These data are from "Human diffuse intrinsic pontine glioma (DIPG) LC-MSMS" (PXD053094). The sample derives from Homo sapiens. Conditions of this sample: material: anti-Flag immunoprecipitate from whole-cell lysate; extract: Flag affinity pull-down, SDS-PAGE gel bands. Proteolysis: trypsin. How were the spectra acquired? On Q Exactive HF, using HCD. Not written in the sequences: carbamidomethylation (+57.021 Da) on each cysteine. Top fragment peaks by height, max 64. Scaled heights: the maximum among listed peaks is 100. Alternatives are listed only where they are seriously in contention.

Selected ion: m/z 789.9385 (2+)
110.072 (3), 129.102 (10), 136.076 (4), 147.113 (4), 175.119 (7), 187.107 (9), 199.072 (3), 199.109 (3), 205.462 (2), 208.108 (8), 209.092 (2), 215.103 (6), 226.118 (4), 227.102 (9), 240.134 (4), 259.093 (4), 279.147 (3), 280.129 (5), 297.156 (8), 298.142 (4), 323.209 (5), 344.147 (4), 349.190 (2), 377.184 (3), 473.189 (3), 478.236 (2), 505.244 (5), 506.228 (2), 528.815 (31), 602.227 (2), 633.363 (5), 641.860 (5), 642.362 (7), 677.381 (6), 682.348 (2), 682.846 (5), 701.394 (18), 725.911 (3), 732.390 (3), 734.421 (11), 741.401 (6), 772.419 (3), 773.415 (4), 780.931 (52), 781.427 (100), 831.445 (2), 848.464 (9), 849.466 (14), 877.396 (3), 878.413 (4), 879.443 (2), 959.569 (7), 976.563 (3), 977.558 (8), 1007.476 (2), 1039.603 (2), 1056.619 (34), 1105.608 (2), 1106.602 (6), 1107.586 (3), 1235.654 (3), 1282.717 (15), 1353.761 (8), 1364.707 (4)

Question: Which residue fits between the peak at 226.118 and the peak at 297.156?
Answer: The residue mass of alanine (A) is 71.037, which matches the gap of 71.038.

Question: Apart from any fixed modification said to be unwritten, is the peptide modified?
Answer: No, nothing to report.

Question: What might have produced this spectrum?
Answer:
1. QPAPEPPKPYSLVR (confidence 99%)

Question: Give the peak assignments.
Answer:
* 136.076 = immonium Y
* 175.119 = y1
* 199.109 = int(PE-CO)
* 208.108 = b2-H2O
* 209.092 = b2-NH3
* 226.118 = b2
* 227.102 = int(PE)
* 279.147 = b3-H2O
* 280.129 = b3-NH3
* 297.156 = b3
* 298.142 = int(APE)
* 323.209 = int(PPK)
* 377.184 = b4-NH3
* 505.244 = b5-H2O
* 506.228 = b5-NH3
* 528.815 = y9^2+
* 641.860 = y11^2+
* 642.362 = y11^2+ iso1
* 677.381 = y12^2+
* 725.911 = y13^2+
* 734.421 = y6
* 780.931 = parent-H2O^2+
* 781.427 = parent-NH3^2+
* 959.569 = y8
* 1039.603 = y9-NH3
* 1056.619 = y9
* 1282.717 = y11
* 1353.761 = y12

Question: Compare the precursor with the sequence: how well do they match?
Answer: m/z calculated: 789.9356. Resulting error: +3.7 ppm.